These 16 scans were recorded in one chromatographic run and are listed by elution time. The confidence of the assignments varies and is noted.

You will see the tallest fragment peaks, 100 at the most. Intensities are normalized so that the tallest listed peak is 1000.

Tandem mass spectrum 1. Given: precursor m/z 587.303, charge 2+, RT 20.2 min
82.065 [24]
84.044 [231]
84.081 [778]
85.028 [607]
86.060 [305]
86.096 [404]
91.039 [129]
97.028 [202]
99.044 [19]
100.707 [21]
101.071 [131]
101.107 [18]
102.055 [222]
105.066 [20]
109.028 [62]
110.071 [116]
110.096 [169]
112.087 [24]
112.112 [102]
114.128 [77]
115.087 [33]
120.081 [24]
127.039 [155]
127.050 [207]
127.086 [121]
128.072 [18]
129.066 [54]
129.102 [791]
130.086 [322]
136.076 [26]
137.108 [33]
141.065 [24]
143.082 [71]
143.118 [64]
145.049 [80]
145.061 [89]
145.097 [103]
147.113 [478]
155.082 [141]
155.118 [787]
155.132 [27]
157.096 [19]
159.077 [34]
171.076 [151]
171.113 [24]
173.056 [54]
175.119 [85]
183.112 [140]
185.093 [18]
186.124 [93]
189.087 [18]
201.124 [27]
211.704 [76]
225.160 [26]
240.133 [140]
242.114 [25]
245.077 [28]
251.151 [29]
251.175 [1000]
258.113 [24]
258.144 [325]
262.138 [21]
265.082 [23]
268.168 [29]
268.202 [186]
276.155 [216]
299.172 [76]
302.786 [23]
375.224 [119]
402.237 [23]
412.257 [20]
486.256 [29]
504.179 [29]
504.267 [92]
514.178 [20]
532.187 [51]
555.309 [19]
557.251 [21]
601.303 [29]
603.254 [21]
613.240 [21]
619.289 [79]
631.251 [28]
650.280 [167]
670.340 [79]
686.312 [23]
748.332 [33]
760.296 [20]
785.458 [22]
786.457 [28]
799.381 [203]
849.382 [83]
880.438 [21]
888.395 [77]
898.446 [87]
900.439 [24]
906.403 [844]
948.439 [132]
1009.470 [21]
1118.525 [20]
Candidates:
1) [Delta:H(2)C(2)]-LKGTEDEVEK (prob. 0.85)
Intensity explained: 54%
Explained peaks:
b2-NH3+	251.18
y8+	906.40
y1-H2O+	129.10
immonium K-NH3	84.08
y1+	147.11
immonium L/I	86.10
y2-H2O+	258.14
y1-NH3+	130.09
immonium E-H2O	84.04
immonium E	102.06
y2+	276.16
b7+	799.38
b2+	268.20
y3+	375.22
a1+	112.11
y4+	504.27
b8+	898.45
y7+	849.38
y5+	619.29
b6+	670.34
y8-H2O+	888.40
y6+	748.33
y4-H2O+	486.26
b8-H2O+	880.44
b5+	555.31
immonium K	101.11

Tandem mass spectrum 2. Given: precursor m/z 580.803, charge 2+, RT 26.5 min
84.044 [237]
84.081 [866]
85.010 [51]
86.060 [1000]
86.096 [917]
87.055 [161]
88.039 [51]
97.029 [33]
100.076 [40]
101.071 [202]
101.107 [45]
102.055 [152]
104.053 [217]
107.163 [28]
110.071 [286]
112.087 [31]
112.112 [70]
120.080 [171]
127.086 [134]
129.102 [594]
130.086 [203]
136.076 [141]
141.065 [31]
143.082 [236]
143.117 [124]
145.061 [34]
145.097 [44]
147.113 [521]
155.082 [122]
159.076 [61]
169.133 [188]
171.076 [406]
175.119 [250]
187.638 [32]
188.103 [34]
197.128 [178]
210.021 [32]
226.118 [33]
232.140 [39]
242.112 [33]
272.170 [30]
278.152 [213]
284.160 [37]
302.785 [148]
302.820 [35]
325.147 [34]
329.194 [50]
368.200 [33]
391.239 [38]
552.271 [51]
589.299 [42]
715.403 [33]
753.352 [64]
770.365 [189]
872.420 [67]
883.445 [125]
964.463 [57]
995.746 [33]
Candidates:
1) [Delta:H(2)C(2)]-LGSNDKEIMK (prob. 0.85)
Intensity explained: 55%
Explained peaks:
immonium L/I	86.10
immonium K-NH3	84.08
y1-H2O+	129.10
y1+	147.11
immonium E-H2O	84.04
immonium M	104.05
y2+	278.15
y1-NH3+	130.09
b7+	770.37
a2+	169.13
b2+	197.13
immonium N	87.06
immonium E	102.06
b8+	883.45
a1+	112.11
b7-NH3+	753.35
y8+	964.46
immonium D	88.04
immonium K	101.11
y3+	391.24
b3+	284.16

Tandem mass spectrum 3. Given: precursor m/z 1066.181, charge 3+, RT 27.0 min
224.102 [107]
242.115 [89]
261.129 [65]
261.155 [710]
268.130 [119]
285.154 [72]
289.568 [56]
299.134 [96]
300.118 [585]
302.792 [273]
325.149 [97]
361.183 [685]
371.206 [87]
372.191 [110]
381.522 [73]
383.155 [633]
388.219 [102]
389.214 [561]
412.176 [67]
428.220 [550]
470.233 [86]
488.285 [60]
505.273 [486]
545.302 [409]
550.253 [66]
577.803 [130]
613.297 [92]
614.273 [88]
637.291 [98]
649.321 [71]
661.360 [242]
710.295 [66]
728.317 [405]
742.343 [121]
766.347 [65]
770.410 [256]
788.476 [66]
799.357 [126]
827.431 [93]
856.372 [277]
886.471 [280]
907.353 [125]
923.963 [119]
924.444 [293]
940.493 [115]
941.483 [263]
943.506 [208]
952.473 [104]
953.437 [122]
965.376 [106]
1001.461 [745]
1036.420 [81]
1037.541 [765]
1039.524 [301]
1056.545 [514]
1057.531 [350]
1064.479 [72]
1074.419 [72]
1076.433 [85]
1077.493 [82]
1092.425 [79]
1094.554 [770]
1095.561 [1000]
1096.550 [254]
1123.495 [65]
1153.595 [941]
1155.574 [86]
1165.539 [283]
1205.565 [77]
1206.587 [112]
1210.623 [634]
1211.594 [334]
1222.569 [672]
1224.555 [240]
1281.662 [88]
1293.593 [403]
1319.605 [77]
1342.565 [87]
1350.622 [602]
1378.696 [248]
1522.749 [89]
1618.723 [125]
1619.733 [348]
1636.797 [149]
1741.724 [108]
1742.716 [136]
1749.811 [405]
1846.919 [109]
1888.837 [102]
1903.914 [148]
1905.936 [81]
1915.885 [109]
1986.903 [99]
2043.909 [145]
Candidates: none found

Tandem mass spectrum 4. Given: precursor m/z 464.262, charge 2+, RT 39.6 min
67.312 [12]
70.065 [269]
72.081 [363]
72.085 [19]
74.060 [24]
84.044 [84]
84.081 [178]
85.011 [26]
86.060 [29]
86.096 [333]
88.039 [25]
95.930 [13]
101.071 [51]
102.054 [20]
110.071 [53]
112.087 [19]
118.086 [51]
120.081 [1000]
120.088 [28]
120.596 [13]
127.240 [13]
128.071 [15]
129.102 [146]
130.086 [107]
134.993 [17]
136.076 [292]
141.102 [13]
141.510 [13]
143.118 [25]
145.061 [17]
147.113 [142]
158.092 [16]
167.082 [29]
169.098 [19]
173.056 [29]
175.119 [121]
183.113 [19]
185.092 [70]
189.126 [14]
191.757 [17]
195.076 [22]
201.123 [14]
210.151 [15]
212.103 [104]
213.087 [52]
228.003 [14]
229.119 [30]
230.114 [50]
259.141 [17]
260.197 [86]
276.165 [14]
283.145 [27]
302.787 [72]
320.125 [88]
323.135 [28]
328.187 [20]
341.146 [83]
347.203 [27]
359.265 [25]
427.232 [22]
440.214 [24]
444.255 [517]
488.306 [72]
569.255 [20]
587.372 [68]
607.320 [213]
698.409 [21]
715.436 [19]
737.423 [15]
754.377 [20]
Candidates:
1) [Delta:H(2)C(2)]-EGQVEVLK (prob. 0.85)
Intensity explained: 37%
Explained peaks:
immonium V	72.08
immonium L/I	86.10
immonium K-NH3	84.08
y1-H2O+	129.10
y1+	147.11
y1-NH3+	130.09
y2+	260.20
immonium E-H2O	84.04
b3+	341.15
y4+	488.31
a2+	185.09
y5+	587.37
b2+	213.09
immonium Q	101.07
b3-H2O+	323.14
y3+	359.27
b4+	440.21
b2-H2O+	195.08
y6-NH3+	698.41
internal VEV	328.19
b5+	569.26
immonium E	102.05
y6+	715.44
a1+	128.07

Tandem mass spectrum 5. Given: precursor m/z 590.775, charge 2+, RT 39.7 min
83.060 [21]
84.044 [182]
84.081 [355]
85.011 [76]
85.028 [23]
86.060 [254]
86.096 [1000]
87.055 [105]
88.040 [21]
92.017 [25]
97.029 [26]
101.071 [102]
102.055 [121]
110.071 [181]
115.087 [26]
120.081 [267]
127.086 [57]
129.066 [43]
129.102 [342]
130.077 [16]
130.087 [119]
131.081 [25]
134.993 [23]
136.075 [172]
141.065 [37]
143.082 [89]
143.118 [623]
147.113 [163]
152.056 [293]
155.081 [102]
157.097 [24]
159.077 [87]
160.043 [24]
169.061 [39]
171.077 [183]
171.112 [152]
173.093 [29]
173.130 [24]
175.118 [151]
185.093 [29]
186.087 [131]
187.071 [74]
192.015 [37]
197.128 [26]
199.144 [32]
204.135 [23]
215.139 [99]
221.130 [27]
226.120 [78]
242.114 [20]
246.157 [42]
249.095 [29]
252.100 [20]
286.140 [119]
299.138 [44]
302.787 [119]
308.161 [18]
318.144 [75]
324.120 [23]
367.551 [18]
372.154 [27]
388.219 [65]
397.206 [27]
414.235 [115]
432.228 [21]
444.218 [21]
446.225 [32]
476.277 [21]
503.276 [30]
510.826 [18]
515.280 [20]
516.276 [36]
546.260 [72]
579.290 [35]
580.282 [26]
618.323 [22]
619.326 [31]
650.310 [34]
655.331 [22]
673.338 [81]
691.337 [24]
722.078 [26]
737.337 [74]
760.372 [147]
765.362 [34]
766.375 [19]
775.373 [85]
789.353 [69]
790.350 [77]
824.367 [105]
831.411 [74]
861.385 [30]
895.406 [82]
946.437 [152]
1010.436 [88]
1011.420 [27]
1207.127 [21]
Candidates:
1) GIN[Deamidated]ASSM[Oxidation]AWAR (prob. 0.95)
Formula: C49H77N15O17S
Intensity explained: 35%
Explained peaks:
immonium L/I	86.10
a2+	143.12
b2+	171.11
y9-CH4SO+	946.44
y1+	175.12
y7-CH4SO+	760.37
b3+	286.14
y7+	824.37
y9+	1010.44
y8+	895.41
y6-CH4SO+	673.34
y6+	737.34
y8-CH4SO+	831.41
y2+	246.16
y5+	650.31
y4+	503.28
y3+	432.23
b5+	444.22

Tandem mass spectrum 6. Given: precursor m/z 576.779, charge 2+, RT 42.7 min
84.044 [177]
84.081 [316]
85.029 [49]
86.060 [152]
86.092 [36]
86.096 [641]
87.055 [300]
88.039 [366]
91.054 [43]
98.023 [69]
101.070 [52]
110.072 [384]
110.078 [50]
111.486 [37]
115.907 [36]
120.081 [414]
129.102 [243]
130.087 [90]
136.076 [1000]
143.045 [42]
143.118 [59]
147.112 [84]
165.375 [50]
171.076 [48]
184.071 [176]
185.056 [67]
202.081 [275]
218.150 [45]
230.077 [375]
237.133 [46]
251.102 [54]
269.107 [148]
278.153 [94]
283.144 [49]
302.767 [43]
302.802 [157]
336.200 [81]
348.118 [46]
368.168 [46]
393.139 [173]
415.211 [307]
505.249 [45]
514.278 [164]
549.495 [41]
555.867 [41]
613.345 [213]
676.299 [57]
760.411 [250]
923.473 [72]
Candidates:
1) NDYFVVHMK (prob. 0.99)
Formula: C53H77N13O14S
Intensity explained: 69%
Termini: one end was not made by the enzyme
Explained peaks:
immonium Y	136.08
immonium F	120.08
immonium H	110.07
b2+	230.08
immonium D	88.04
immonium K-NH3	84.08
y3+	415.21
a1+	87.06
a2+	202.08
y6+	760.41
y1-H2O+	129.10
y5+	613.35
b3+	393.14
y4+	514.28
internal HM	269.11
y2+	278.15
y1-NH3+	130.09
y1+	147.11
internal VVH	336.20
y7+	923.47
internal VH	237.13

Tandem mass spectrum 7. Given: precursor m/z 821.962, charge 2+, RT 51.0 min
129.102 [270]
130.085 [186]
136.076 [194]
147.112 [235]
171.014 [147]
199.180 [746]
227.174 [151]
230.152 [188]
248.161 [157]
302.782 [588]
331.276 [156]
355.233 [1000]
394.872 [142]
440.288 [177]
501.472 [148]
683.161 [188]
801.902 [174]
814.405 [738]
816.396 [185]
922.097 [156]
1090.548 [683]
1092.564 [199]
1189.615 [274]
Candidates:
1) LLQVVYLHSN[Deamidated]NITK (prob. 0.55)
2) LLQVVYLHSNN[Deamidated]ITK (prob. 0.40)
The peaks do not settle the modification site.
Explained peaks, assuming the first:
b3+	355.23
a2+	199.18
y7+	814.41
y9+	1090.55
y10+	1189.62
y1-H2O+	129.10
y1+	147.11
immonium Y	136.08
y2-H2O+	230.15
y1-NH3+	130.09
internal LQVV	440.29
y2+	248.16
b2+	227.17

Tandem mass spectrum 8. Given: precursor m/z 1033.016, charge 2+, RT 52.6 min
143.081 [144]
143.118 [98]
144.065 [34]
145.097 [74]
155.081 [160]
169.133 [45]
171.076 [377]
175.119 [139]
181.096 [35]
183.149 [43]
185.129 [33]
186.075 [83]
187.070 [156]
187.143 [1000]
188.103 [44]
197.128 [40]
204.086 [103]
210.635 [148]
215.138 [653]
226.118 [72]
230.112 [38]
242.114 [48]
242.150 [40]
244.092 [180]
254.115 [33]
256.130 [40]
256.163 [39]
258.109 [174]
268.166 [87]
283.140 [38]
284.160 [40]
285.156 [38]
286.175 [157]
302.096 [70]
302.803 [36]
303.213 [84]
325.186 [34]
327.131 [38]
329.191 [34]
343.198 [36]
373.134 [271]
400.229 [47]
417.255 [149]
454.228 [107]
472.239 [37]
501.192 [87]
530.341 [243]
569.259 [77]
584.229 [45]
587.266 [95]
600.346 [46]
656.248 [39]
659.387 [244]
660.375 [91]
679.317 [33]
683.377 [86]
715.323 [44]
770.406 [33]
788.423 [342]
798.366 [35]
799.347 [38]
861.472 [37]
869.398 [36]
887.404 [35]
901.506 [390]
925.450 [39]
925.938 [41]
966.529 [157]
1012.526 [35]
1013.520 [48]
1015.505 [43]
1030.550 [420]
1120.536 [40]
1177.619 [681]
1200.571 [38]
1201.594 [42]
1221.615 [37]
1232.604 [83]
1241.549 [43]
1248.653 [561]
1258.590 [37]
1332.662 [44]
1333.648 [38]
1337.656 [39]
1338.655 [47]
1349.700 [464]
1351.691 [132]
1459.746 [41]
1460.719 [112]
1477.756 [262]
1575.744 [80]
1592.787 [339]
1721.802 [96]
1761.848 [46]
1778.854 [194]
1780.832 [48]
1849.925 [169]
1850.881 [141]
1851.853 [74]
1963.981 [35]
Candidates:
1) TLAGEN[Deamidated]QTAFEIEELNRK at M+1 (prob. 0.90)
Formula: C88H142N24O33
Intensity explained: 69%
Explained peaks:
a2+	187.14
y9+	1177.62
b2+	215.14
y10+	1248.65
y11+	1349.70
y8+	1030.55
y7+	901.51
y6+	788.42
y13+	1592.79
internal EN[Deamidated]Q	373.13
y12+	1477.76
y5+	659.39
y4+	530.34
y15+	1778.85
internal N[Deamidated]Q	244.09
internal AGE	258.11
b3+	286.18
internal GE	187.07
y3+	417.26
y12-NH3+	1460.72
b5-H2O+	454.23
b6+	587.27
b3-H2O+	268.17
y2+	303.21
y13-NH3+	1575.74
b6-H2O+	569.26
internal GEN[Deamidated]	302.10
y8-NH3+	1013.52
y3-NH3+	400.23
y11-NH3+	1332.66
b7+	715.32
y12-H2O+	1459.75
internal LAG	242.15
b2-H2O+	197.13
y16++	925.45
b8-NH3+	799.35
internal QT	230.11
b5+	472.24
b12-H2O+	1258.59
b9-H2O+	869.40
b4+	343.20
y8-H2O+	1012.53
b8-H2O+	798.37
b9+	887.40
b4-H2O+	325.19
y6-H2O+	770.41
internal LA	185.13

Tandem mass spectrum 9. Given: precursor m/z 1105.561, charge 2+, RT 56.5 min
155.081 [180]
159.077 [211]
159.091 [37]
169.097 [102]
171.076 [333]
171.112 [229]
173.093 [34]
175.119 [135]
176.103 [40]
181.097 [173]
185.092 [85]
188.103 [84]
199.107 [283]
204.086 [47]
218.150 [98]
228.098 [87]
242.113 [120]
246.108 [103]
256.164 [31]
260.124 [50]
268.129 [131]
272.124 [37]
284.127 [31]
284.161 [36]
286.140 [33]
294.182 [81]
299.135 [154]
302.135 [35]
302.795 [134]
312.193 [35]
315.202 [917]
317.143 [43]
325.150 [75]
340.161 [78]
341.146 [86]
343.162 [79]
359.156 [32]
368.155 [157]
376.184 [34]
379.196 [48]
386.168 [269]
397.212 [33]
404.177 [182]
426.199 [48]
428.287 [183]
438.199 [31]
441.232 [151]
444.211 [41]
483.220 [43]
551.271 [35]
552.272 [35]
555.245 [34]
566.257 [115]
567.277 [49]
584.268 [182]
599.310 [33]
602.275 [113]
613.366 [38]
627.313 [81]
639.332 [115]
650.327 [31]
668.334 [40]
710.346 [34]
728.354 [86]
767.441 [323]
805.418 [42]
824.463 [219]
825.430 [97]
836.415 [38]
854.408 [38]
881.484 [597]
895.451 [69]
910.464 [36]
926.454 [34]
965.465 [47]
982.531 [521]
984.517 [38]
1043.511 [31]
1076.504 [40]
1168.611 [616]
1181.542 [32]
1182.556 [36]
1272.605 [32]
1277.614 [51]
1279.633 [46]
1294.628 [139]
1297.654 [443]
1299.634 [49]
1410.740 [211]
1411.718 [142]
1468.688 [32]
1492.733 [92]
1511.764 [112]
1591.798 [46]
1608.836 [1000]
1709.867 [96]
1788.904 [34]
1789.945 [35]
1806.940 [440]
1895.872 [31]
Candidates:
1) SATGSPTPTLEWTGGPGGQLPAK (prob. 0.99)
Formula: C97H152N26O33
Intensity explained: 74%
Termini: one end was not made by the enzyme
Explained peaks:
y16+	1608.84
y3+	315.20
y12+	1168.61
y10+	881.48
y11+	982.53
y13+	1297.65
y18+	1806.94
y8+	767.44
internal PT	199.11
b5-H2O+	386.17
internal PT-CO	171.11
y9+	824.46
y14+	1410.74
b2+	159.08
y4+	428.29
b5+	404.18
b7-H2O+	584.27
internal GP	155.08
internal PT-H2O	181.10
b4-H2O+	299.14
internal PTLE	441.23
internal SPT-H2O	268.13
b3-H2O+	242.11
internal PTPTLE	639.33
b7+	602.28
internal TGS	246.11
internal PA	169.10
y2+	218.15
internal TGS-H2O	228.10
internal SP	185.09
internal PTL-H2O	294.18
internal PTLEW	627.31
internal TGSP	343.16
internal PGGQ	340.16
b10-H2O+	895.45
b3+	260.12
y16-NH3+	1591.80
y13-H2O+	1279.63
b6-H2O+	483.22
b4+	317.14
y6+	613.37
immonium W	159.09
internal PTL	312.19
a5+	376.18
internal AT	173.09
internal SPT	286.14
internal PTPT	397.21

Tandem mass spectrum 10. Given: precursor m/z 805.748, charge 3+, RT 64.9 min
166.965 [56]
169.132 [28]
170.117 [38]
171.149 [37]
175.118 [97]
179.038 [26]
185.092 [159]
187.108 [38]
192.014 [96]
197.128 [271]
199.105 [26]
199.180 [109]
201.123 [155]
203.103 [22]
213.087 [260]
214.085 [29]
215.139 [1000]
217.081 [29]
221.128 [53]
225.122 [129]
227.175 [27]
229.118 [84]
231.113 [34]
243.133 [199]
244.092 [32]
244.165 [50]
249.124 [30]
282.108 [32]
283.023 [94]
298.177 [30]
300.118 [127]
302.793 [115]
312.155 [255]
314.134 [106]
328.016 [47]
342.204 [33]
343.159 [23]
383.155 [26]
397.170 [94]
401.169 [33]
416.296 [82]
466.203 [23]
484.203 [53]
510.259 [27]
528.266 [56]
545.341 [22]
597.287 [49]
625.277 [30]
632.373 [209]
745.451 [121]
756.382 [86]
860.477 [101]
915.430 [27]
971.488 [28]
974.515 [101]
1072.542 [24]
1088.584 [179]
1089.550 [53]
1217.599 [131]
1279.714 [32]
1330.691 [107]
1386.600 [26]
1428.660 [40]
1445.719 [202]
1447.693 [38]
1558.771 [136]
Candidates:
1) EISPDTTLLDLQN[Deamidated]NDISELRK (prob. 0.90)
2) EISPDTTLLDLQNN[Deamidated]DISELRK (prob. 0.05)
The peaks do not settle the modification site.
Formula: C102H171N27O40
Intensity explained: 65%
Explained peaks, assuming the first:
a2+	215.14
internal PD	213.09
b3-H2O+	312.16
y5+	632.37
y12+	1445.72
b2+	243.13
internal SP	185.09
internal IS	201.12
y10+	1217.60
b2-H2O+	225.12
internal SPD	300.12
y6+	745.45
internal LL-CO	199.18
y11+	1330.69
internal PDT	314.13
y8+	974.52
y7+	860.48
internal LD	229.12
y3+	416.30
internal PDTTL	528.27
y9+	1089.55
internal QN[Deamidated]	244.09
internal SPD-H2O	282.11
internal ISP	298.18
b6-H2O+	625.28
internal DT	217.08
internal LL	227.18
internal NDI	343.16
y4+	545.34
internal TT	203.10

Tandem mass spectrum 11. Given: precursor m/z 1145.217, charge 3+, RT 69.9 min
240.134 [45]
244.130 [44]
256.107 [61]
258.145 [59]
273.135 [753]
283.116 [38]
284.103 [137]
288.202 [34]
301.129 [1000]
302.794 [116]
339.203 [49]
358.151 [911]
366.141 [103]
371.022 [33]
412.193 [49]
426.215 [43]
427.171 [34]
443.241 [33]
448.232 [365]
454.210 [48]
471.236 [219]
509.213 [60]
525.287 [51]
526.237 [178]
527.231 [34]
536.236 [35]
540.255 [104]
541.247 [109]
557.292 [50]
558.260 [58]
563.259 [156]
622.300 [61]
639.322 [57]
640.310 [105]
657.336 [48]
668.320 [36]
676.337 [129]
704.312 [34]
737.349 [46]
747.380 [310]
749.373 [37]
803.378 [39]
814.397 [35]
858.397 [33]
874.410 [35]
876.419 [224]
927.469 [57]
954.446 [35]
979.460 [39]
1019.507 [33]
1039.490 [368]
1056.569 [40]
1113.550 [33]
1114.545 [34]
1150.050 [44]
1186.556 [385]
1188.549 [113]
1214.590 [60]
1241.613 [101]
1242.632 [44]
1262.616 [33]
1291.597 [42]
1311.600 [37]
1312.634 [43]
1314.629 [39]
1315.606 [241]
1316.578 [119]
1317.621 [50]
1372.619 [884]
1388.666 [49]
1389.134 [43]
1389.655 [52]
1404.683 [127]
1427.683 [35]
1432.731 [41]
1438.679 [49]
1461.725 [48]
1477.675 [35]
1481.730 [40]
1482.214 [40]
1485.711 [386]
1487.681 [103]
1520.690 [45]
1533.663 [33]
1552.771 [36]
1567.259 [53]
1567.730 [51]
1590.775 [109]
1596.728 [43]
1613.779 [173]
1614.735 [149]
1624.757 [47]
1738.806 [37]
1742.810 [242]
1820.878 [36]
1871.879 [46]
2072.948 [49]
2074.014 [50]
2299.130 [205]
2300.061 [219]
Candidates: not identified

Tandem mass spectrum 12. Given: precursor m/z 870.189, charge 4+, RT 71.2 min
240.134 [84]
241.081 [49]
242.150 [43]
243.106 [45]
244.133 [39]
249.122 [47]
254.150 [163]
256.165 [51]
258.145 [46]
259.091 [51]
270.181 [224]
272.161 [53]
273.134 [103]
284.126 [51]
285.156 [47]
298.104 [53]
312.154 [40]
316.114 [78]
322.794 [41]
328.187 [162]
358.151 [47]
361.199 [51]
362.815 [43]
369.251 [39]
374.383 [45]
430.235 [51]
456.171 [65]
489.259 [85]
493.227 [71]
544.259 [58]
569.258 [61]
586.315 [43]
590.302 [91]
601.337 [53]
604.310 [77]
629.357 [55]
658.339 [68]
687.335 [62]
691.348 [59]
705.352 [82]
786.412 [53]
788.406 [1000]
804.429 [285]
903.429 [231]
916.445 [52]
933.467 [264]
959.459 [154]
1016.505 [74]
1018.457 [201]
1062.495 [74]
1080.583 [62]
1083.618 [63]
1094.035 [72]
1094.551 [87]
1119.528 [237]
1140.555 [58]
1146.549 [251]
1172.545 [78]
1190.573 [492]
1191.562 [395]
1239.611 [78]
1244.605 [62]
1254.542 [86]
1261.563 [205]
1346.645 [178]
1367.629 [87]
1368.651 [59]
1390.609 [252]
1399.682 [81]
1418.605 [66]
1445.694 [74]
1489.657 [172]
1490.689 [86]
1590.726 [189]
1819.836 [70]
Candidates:
1) KEFQATVEEGAVGVIVN[Deamidated]LTVEDKDDPTTGAWR at M+2 (prob. 0.85)
Formula: C152H239N39O54
Intensity explained: 68%
Explained peaks:
y7+	788.41
b11+	1190.57
b7+	804.43
b8+	933.47
y12+	1390.61
y10+	1146.55
b10+	1119.53
y8+	903.43
internal GVI	270.18
y11+	1261.56
y9+	1018.46
y14+	1590.73
b13+	1346.65
internal ATV-H2O	254.15
internal IVN[Deamidated]	328.19
y17++	959.46
y5+	590.30
y4+	489.26
b2-H2O+	240.13
b6+	705.35
b11-H2O+	1172.55
internal EEG	316.11
b5+	604.31
b9+	1062.50
y20++	1094.04
b6-H2O+	687.34
y6+	691.35
internal ATV	272.16
y22+++	786.41
internal EEG-H2O	298.10
b8-NH3+	916.45
internal EE	259.09
internal VGV	256.17
y2+	361.20
internal EE-H2O	241.08
internal GAVG	285.16
b2+	258.15
internal VGVI	369.25

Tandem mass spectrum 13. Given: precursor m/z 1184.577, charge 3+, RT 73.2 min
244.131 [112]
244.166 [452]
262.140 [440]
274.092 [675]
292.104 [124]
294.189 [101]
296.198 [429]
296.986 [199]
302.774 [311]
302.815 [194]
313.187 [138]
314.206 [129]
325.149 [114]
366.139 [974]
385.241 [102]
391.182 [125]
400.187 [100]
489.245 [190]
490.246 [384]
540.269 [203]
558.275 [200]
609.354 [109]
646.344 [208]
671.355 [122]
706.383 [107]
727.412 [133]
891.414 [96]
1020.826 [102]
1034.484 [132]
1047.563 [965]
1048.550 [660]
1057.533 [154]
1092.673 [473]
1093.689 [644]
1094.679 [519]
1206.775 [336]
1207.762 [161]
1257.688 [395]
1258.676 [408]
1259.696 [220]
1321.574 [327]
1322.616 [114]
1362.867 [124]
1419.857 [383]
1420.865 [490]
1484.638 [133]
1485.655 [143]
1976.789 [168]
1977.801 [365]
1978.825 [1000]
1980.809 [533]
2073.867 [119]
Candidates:
1) LDISEIKEEVLQSTTGVSHYATDSWDGVVEDK at M+1 (prob. 0.90)
Formula: C154H240N38O58
Intensity explained: 17%
Explained peaks:
y2+	262.14
y4+	490.25
y12+	1321.57
y6+	646.34
b5-H2O+	540.27
b5+	558.28
b9+	1057.53
y13+	1484.64
y9+	1034.48
a3+	314.21
y3+	391.18
b6+	671.36
y2-H2O+	244.13

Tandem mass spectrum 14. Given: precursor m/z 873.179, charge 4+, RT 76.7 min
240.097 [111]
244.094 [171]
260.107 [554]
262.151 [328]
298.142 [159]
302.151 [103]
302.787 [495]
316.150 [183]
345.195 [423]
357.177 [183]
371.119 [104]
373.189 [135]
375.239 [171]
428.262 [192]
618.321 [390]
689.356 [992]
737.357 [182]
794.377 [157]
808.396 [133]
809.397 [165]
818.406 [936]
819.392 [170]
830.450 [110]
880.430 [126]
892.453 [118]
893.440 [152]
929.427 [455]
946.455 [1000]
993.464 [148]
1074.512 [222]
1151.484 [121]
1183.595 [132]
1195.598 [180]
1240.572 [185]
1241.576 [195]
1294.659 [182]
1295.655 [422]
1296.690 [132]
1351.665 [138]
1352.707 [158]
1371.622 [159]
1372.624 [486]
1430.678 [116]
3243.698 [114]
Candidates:
1) LSN[Deamidated]LSNLSHDLVQEAIDHAQDLQQEANELSR at M+1 (prob. 0.90)
Formula: C145H234N44O56
Intensity explained: 53%
Explained peaks:
y8+	946.46
y6+	689.36
y7+	818.41
y8-NH3+	929.43
b12+ isotope	1295.66
y5+	618.32
y2+	262.15
y9+	1074.51
b3+	316.15
internal VQE	357.18
b12+	1294.66
b11+	1195.60
y3+	375.24
internal QD	244.09
b3-H2O+	298.14
y12+	1430.68

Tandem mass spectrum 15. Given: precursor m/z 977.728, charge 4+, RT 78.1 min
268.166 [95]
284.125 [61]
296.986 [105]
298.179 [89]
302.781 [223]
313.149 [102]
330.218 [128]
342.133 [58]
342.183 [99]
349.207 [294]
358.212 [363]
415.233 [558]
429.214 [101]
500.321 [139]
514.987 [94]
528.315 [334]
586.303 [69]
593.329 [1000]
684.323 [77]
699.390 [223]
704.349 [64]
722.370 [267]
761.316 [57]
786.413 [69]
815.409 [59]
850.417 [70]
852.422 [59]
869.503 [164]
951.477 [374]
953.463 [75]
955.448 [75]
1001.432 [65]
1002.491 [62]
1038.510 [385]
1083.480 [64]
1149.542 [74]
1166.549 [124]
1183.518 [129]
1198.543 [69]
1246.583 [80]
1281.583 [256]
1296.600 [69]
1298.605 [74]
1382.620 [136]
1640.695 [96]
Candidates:
1) GIPFIPMISPSPSQEELQTTLEETDQSTQEPFTTK at M+1 (prob. 0.85)
Formula: C171H268N40O62S
Intensity explained: 73%
Explained peaks:
y5+	593.33
b4+	415.23
y9+	1038.51
y8+	951.48
internal IPF	358.21
b5+	528.32
y3+	349.21
y6+	722.37
y11+	1281.58
internal PFIPMI	699.39
b8+	869.50
a5+	500.32
y12+	1382.62
y10+	1166.55
internal PSQ	313.15
internal PMIS	429.21
internal IPM	342.18
b3+	268.17
y10-NH3+	1149.54
y7+	850.42
internal PFIPM	586.30
y6-H2O+	704.35

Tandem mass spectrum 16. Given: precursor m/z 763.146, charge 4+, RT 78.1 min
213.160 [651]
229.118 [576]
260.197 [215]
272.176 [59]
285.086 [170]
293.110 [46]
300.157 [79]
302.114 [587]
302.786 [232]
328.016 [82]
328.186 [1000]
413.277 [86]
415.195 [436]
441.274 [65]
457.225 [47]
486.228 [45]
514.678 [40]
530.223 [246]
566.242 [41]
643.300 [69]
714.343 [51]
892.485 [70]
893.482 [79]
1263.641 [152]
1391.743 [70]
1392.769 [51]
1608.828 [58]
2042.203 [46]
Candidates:
1) VIDLWDLAQSAN[Deamidated]LTDKELEAFREELK at M+2 (prob. 0.60)
2) VIDLWDLAQ[Deamidated]SANLTDKELEAFREELK at M+2 (prob. 0.15)
3) VIDLWDLAQSANLTDKELEAFREELK at M+3 (prob. 0.10)
Either deamidation, or the instrument picked a heavier isotope.
Explained peaks, assuming the first:
b3+	328.19
b2+	213.16
internal WD	302.11
internal ID	229.12
internal DLW	415.20
internal DLWD	530.22
y2+	260.20
y10+	1263.64
a4+	413.28
internal DLA	300.16
y7+ isotope	893.48
y7+	892.49
y11+	1391.74
b4+	441.27

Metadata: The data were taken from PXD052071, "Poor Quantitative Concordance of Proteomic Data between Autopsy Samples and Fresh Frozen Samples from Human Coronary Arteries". Sample from Homo sapiens. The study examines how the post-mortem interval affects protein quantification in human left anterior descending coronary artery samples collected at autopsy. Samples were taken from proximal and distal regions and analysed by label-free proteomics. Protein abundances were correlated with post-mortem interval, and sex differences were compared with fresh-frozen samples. Sample details: material: left anterior descending coronary artery, proximal segment. Digestion protease: trypsin. These are HCD spectra acquired on Q Exactive HF.